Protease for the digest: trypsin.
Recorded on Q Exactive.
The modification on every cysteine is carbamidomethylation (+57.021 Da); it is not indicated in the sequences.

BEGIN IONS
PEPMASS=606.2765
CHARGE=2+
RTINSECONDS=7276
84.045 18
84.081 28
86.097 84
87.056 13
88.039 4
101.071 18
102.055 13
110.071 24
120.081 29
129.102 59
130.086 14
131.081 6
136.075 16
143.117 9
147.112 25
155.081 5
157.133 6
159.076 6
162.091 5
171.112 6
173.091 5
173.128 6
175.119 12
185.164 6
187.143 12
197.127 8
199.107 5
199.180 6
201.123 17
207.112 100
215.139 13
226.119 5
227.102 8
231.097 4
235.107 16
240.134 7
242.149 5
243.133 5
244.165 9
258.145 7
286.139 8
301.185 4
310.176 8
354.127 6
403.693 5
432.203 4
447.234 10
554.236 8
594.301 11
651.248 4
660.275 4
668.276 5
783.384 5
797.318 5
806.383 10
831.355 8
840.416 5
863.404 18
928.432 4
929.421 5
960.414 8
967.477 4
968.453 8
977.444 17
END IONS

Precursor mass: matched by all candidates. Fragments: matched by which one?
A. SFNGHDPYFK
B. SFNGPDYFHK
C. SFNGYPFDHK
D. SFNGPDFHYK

Answer: D, SFNGPDFHYK. Series b and y, matched ions: 7 for A, 8 for B, 7 for C and 10 for D.

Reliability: secure, 99%
Annotation:
  147.112 y1
  310.176 y2
  447.234 y3
  594.301 y4
  806.383 y6
  403.693 y6 2+
  863.404 y7
  432.203 y7 2+
  977.444 y8
  235.107 b2
  129.102 y1-H2O
  130.086 y1-NH3
  960.414 y8-NH3
  207.112 a2
  660.275 internal PDFHY
  84.081 Imm-K-NH3
  87.056 Imm-N
  88.039 Imm-D
  110.071 Imm-H
  120.081 Imm-F
  136.075 Imm-Y